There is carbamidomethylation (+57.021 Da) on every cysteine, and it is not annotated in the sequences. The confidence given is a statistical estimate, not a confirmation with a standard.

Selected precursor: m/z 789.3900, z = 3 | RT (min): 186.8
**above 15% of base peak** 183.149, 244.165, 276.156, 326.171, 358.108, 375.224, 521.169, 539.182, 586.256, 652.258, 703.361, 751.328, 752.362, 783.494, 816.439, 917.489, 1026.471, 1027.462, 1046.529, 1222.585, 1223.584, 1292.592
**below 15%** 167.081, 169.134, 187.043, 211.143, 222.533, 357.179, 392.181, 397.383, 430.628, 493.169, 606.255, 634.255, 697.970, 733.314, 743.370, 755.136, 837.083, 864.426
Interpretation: EMDYIVLPIDMETIDNVVEK
ID confidence: secure
Runners-up: none in contention
Modifications: none
Chemical formula: C104H168N22O36S2
Calculated monoisotopic mass: 2365.1433 Da
Matched intensity: 47%
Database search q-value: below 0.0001
Precursor neutral mass: 2365.148 Da
Residues the ladder does not order: E1-Y4, P8-I9, D10-M11, D15-V17, E19-K20
Annotation: 276.16 -> y2 +EK; 375.22 -> y3 +V; 703.36 -> y6 +DNV; 816.44 -> y7 +I; 917.49 -> y8 +T; 1046.53 -> y9 +E; 1292.59 -> y11 +DM; 539.18 -> b4; 652.26 -> b5 +I; 751.33 -> b6 +V; 864.43 -> b7 +L; 743.37 -> y13-NH3 2+; 358.11 -> b3-H2O; 521.17 -> b4-H2O; 634.26 -> b5-H2O; 733.31 -> b6-H2O; 326.17 -> int PID; 392.18 -> int DYI

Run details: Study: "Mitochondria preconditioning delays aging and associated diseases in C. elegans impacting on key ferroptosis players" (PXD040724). Sample source (organism): Caenorhabditis elegans. Conditions of this sample: material: whole worms; extract: tryptic digest of worm lysate. Protease for the digest: trypsin. Spectra were acquired on Q Exactive.